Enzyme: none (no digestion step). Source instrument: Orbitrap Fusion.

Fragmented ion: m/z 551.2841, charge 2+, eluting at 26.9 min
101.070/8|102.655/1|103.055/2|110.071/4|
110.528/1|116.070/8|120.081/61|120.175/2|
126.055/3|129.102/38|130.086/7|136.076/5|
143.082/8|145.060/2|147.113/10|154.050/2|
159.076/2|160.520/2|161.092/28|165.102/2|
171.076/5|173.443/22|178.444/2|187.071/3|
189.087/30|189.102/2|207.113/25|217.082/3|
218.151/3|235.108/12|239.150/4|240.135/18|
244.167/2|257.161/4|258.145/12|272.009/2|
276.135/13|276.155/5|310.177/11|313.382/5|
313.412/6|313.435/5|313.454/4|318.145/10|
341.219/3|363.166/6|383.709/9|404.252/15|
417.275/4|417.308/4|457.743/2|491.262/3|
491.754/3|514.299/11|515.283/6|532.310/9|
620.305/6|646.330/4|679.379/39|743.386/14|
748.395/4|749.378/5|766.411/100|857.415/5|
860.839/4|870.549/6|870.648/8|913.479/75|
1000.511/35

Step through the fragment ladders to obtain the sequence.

Precursor m/z = 551.2841, charge = 2+, neutral mass = 1100.554 Da.

y ladder as read from the C-terminus, with water plus a proton (19.018) as the base:
y1 147.113: +128.095 = K
y2 276.155: +129.042 = E
y3 404.252: +128.097 = K
y4 532.310: +128.058 = Q
y5 679.379: +147.069 = F
y6 766.411: +87.032 = S
y7 913.479: +147.068 = F
y8 1000.511: +87.032 = S
Beyond the last y ion, up to the whole peptide (MH+): 101.05 = T

Matched to TSFSFQKEK, 1100.550 Da calc.

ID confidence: 99%
Ion assignments:
766.411,y6
913.479,y7
120.081,Imm-F
679.379,y5
129.102,y1-H2O
1000.511,y8
189.087,b2
161.092,a2
207.113,int. SF-CO
404.252,y3
276.135,int. FQ
258.145,y2-H2O
235.108,int. SF
514.299,y4-H2O
147.113,y1
318.145,b3-H2O
532.310,y4
383.709,y6^2
101.070,Imm-Q
130.086,y1-NH3
363.166,int. SFQ
515.283,y4-NH3
276.155,y2
749.378,y6-NH3
171.076,b2-H2O
748.395,y6-H2O
257.161,int. QK
491.754,y8-H2O^2
491.262,int. SFQK